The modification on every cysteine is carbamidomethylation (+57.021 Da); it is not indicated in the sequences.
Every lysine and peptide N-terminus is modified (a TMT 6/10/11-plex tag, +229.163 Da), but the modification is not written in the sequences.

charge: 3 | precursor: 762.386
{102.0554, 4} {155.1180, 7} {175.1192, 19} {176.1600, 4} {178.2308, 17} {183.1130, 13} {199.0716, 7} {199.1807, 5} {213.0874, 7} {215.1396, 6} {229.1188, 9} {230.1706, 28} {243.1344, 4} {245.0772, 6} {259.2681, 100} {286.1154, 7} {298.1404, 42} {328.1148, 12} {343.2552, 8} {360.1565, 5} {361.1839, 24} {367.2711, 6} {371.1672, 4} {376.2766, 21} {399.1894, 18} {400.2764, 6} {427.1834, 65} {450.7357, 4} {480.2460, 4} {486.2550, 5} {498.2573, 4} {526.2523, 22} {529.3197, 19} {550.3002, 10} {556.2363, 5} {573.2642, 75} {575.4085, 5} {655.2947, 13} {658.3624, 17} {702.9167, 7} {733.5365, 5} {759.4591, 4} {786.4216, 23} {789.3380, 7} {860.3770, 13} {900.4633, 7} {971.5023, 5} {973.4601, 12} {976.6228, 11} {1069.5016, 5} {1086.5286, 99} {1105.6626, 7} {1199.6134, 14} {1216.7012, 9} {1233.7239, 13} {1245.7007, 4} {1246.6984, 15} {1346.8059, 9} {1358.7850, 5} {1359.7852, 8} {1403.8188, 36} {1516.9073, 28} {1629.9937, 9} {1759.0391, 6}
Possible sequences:
1. LGEEQNADILIATDPDADR, probability 99%
Chemical formula: C93[13C]4H158N25[15N]O37
Calculated mass: 2284.1386 Da
Share of listed intensity explained: 40%
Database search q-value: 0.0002
Organism: Bacillus subtilis
Measured neutral mass: 2284.136 Da
Peak assignments:
- b8, 1086.53
- y5, 573.26
- whole tag, 230.17
- y3, 361.18
- b5, 786.42
- y1, 175.12
- b3, 529.32
- b4, 658.36
- b9, 1199.61
- y8, 860.38
- y9, 973.46
- DPD internal, 328.11
- b1, 343.26
- b6, 900.46
- y7, 789.34
- b2, 400.28
- b7, 971.50
- y5-NH3, 556.24
- b8-NH3, 1069.50
- Imm-E, 102.06

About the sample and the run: Origin (species): Bacillus subtilis PY79. Sample details: strain: PY79; material: mature spores; extract: high pH reversed-phase peptide fraction; fraction: 1. Enzymatic digestion was performed using trypsin. The instrument was Orbitrap Fusion.